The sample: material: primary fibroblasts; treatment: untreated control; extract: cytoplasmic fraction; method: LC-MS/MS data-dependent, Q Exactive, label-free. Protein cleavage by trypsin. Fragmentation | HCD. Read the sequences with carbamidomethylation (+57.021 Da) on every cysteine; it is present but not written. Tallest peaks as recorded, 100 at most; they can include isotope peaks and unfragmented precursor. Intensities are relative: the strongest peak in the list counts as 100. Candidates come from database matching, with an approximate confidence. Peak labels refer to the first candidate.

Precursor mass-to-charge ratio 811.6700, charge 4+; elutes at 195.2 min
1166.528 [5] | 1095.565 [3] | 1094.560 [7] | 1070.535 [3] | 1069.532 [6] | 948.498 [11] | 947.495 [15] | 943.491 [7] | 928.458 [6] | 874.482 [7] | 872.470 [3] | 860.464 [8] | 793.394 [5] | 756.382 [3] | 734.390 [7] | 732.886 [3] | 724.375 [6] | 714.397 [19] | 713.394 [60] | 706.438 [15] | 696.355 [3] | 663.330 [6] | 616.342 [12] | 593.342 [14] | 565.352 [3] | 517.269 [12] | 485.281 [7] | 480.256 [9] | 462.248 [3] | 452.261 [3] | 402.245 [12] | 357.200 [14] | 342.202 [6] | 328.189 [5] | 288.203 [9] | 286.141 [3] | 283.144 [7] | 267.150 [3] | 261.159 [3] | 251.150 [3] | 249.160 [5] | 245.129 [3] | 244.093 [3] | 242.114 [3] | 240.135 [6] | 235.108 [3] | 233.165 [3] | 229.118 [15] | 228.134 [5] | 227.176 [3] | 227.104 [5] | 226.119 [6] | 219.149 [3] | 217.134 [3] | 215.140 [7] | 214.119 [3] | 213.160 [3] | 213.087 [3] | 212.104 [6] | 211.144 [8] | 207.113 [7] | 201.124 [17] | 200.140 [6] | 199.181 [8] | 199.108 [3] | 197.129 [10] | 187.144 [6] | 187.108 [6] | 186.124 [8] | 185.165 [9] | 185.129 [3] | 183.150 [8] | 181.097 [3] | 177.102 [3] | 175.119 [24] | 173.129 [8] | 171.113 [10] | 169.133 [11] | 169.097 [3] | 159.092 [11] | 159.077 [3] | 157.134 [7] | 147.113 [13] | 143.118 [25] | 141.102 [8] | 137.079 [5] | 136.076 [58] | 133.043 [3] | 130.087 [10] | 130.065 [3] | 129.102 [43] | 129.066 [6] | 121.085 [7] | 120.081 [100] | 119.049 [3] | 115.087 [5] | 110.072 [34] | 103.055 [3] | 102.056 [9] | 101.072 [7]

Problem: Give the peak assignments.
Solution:
| m/z | ion |
|---|---|
| 175.119 | y1 |
| 288.203 | y2 |
| 402.245 | y3 |
| 517.269 | y4 |
| 616.342 | y5 |
| 713.394 | y6 |
| 357.200 | y6++ |
| 860.464 | y7 |
| 947.495 | y8 |
| 1094.560 | y9 |
| 129.066 | b2 |
| 480.256 | b5 |
| 593.342 | b6 |
| 1069.532 | b10 |
| 724.375 | b13++ |
| 462.248 | b5-H2O |
| 101.072 | a2 |
| 452.261 | a5 |
| 143.118 | internal-GL-CO |
| 169.133 | internal-PV-CO |
| 171.113 | internal-GL |
| 187.144 | internal-LT-CO |
| 197.129 | internal-PV |
| 199.181 | internal-II-CO |
| 200.140 | internal-NL-CO |
| 201.124 | internal-DL-CO |
| 207.113 | internal-FS-CO |
| 215.140 | internal-LT |
| 217.134 | internal-FP-CO |
| 227.176 | internal-II |
| 228.134 | internal-NL |
| 229.118 | internal-DL |
| 235.108 | internal-FS |
| 245.129 | internal-FP |
| 251.150 | internal-HI |
| 102.056 | imm(E) |
| 110.072 | imm(H) |
| 120.081 | imm(F) |
| 121.085 | imm(F) isotope |
| 714.397 | y6 isotope |
| 948.498 | y8 isotope |
| 1070.535 | b10 isotope |
| 1095.565 | y9 isotope |

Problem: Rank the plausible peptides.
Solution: AGLTHIITM[+15.9949]DLHQKEIQGFFSFPVDNLR - very high, 99%

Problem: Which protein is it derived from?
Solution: Phosphoribosyl pyrophosphate synthase-associated protein 1 (PRPSAP1, Q14558), residues 125 to 152.